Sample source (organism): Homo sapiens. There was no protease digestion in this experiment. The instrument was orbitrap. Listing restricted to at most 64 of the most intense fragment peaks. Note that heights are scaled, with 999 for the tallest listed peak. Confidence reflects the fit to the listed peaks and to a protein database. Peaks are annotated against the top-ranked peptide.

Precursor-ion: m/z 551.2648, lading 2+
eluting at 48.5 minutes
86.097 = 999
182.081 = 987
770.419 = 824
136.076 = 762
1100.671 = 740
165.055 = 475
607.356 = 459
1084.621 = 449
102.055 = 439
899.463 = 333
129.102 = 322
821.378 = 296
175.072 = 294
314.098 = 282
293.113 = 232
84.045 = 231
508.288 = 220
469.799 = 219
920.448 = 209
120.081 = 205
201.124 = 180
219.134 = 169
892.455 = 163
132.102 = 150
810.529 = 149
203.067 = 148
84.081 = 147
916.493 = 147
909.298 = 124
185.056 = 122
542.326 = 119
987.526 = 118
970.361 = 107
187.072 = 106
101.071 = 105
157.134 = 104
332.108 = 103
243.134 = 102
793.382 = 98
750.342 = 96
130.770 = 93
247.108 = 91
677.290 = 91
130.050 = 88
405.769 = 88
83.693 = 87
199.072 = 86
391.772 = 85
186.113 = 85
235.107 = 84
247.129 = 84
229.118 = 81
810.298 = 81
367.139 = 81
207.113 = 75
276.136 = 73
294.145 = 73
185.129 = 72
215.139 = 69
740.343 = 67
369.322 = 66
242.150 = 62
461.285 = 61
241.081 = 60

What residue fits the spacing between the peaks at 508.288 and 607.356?
Spacing 99.068 -> valine (V), residue mass 99.068.

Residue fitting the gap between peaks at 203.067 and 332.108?
The match is glutamate (E): gap 129.041, residue mass 129.043.

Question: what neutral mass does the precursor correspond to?
That works out to 1100.515 Da: (m/z − 1.00728) × 2.

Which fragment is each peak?
* 182.08 = y1
* 770.42 = y6
* 136.08 = imm Y
* 607.36 = y5
* 102.06 = imm E
* 899.46 = y7
* 821.38 = b7
* 175.07 = a2
* 314.10 = b3-H2O
* 84.05 = imm E-H2O
* 508.29 = y4
* 920.45 = b8
* 892.46 = a8
* 203.07 = b2
* 185.06 = b2-H2O
* 332.11 = b3
* 793.38 = a7
* 750.34 = b6

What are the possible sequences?
DSEYVRAVY (99%)

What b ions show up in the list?
b2, b3, b6, b7 and b8.